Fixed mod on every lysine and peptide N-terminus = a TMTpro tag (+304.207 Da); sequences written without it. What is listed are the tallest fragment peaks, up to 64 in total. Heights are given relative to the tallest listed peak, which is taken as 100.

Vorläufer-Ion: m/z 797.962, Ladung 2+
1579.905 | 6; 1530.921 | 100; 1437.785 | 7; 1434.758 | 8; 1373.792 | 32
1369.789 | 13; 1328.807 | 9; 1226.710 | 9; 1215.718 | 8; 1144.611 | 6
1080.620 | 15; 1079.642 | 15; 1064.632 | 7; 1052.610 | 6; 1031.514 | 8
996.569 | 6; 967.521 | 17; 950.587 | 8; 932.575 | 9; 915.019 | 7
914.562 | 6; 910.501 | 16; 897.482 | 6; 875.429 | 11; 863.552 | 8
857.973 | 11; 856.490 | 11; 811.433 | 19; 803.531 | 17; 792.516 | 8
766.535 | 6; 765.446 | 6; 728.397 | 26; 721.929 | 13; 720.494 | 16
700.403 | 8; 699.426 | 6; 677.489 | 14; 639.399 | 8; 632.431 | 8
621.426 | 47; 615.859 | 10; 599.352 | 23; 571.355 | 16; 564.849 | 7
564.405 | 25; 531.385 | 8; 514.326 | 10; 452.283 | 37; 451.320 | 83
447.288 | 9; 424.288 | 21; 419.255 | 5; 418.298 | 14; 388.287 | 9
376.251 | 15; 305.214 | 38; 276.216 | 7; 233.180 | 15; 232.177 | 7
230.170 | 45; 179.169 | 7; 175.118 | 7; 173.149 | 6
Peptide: FFQ(deam)M(ox)VGLK (very strong)
Modifications: deamidation on Q3 and oxidation on M4 | Calculated mass: 1593.9086 Da | Bonds covered: 7 of 7 | Source protein: Parvalbumin alpha (Pvalb, P32848) | Position in protein: 30-37 | Taxon: Mus musculus | Measured neutral mass: 1593.909 Da | Order not fixed by the main ion series: none
Matched peaks:
1579.905 | 6 <?>; 1530.921 | 100 <?>; 1437.785 | 7 <?>; 1434.758 | 8 <?>; 1373.792 | 32 <?>
1369.789 | 13 <?>; 1328.807 | 9 <?>; 1226.710 | 9 <?>; 1215.718 | 8 <?>; 1144.611 | 6 <b_7+>
1080.620 | 15 <?>; 1079.642 | 15 <y_7-CH4SO+>; 1064.632 | 7 <?>; 1052.610 | 6 <?>; 1031.514 | 8 <b_6+>
996.569 | 6 <y_6+>; 967.521 | 17 <b_6-CH4SO+>; 950.587 | 8 <?>; 932.575 | 9 <y_6-CH4SO+>; 915.019 | 7 <?>
914.562 | 6 <?>; 910.501 | 16 <b_5-CH4SO+>; 897.482 | 6 <?>; 875.429 | 11 <b_4+>; 863.552 | 8 <?>
857.973 | 11 <?>; 856.490 | 11 <?>; 811.433 | 19 <b_4-CH4SO+>; 803.531 | 17 <y_5-CH4SO+>; 792.516 | 8 <?>
766.535 | 6 <?>; 765.446 | 6 <?>; 728.397 | 26 <b_3+>; 721.929 | 13 <?>; 720.494 | 16 <y_4+>
700.403 | 8 <a_3+>; 699.426 | 6 <?>; 677.489 | 14 <?>; 639.399 | 8 <?>; 632.431 | 8 <?>
621.426 | 47 <y_3+>; 615.859 | 10 <?>; 599.352 | 23 <b_2+>; 571.355 | 16 <a_2+>; 564.849 | 7 <?>
564.405 | 25 <y_2+>; 531.385 | 8 <?>; 514.326 | 10 <?>; 452.283 | 37 <b_1+>; 451.320 | 83 <y_1+>
447.288 | 9 <?>; 424.288 | 21 <a_1+>; 419.255 | 5 <?>; 418.298 | 14 <?>; 388.287 | 9 <?>
376.251 | 15 <?>; 305.214 | 38 <cleaved tag>; 276.216 | 7 <?>; 233.180 | 15 <?>; 232.177 | 7 <?>
230.170 | 45 <?>; 179.169 | 7 <?>; 175.118 | 7 <?>; 173.149 | 6 <?>

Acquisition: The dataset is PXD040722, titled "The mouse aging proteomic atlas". The sample was obtained from Mus musculus. Recorded for this sample: strain: C57BL/6J; genotype: wild type; mixed in run: ages 6, 15, 24 and 30 months. The protease here was trypsin. Spectrometer: Orbitrap Fusion Lumos.